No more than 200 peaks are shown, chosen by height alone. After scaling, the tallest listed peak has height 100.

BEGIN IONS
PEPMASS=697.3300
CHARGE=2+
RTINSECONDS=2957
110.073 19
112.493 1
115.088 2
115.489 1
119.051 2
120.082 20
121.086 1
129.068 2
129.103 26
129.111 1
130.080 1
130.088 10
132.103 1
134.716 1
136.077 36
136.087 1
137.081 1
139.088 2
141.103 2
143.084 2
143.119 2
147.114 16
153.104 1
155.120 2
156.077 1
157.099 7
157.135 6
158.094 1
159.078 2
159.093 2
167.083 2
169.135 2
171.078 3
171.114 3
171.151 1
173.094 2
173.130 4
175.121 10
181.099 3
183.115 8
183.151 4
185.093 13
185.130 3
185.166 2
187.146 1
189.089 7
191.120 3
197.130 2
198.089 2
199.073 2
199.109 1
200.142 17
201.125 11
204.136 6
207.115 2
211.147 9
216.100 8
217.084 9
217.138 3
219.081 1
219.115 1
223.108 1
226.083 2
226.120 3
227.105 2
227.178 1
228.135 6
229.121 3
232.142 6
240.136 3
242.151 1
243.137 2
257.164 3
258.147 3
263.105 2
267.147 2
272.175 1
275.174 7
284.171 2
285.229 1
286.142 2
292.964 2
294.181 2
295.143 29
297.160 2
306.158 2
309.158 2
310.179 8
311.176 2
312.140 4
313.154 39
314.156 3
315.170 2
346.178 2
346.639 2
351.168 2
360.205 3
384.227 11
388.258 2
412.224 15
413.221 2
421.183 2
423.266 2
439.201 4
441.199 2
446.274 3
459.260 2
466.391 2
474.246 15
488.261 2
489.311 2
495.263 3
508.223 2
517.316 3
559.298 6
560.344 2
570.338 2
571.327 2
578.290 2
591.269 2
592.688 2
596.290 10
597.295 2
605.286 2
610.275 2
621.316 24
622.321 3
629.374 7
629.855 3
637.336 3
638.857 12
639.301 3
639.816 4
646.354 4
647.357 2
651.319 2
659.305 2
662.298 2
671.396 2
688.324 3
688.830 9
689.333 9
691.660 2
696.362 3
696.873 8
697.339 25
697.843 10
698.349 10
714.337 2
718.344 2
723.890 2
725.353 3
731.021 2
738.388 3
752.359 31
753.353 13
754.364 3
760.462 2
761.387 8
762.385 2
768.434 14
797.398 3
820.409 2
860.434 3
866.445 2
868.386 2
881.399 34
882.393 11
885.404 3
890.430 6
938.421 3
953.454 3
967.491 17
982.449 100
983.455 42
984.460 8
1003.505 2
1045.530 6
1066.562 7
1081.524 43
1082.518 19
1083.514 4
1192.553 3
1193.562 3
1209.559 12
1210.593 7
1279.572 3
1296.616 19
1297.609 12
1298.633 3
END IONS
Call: PSQVTEMFNQGR (firm, 99%)
Modified residues: none
Chemical formula: C58H92N18O20S
Calculated monoisotopic mass: 1392.6456 Da
Error: -0.1 ppm
Protein: WD repeat domain phosphoinositide-interacting protein 2 (WIPI2, Q9Y4P8)
Order not fixed by the main ion series: none
Peaks accounted for: {"175.121": "y1", "232.142": "y2", "360.205": "y3", "474.246": "y4", "621.316": "y5", "752.359": "y6", "881.399": "y7", "441.199": "y7^2", "982.449": "y8", "1081.524": "y9", "605.286": "y10^2", "1296.616": "y11", "185.093": "b2", "313.154": "b3", "412.224": "b4", "158.094": "y1-17", "1192.553": "y10-17", "596.290": "y10-18^2", "1279.572": "y11-17", "167.083": "b2-18", "295.143": "b3-18", "495.263": "b5-18", "157.099": "a2", "384.227": "a4", "688.324": "parent-18^2", "688.830": "parent-17^2", "697.339": "parent^2", "173.130": "int. VT-28", "183.115": "int. VT-18", "198.089": "int. SQ-18", "200.142": "int. QV-28", "201.125": "int. VT", "216.100": "int. SQ", "228.135": "int. QV", "297.160": "int. SQV-18", "315.170": "int. SQV", "120.082": "immonium F", "121.086": "immonium F 13C", "314.156": "b3 13C", "622.321": "y5 13C", "689.333": "parent-17^2 13C", "697.843": "parent^2 13C", "698.349": "parent^2 13C2", "983.455": "y8 13C", "984.460": "y8 13C2", "1082.518": "y9 13C", "1083.514": "y9 13C2", "1193.562": "y10-17 13C", "1297.609": "y11 13C"}

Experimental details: Material from Homo sapiens was analysed. The fragments were produced by HCD.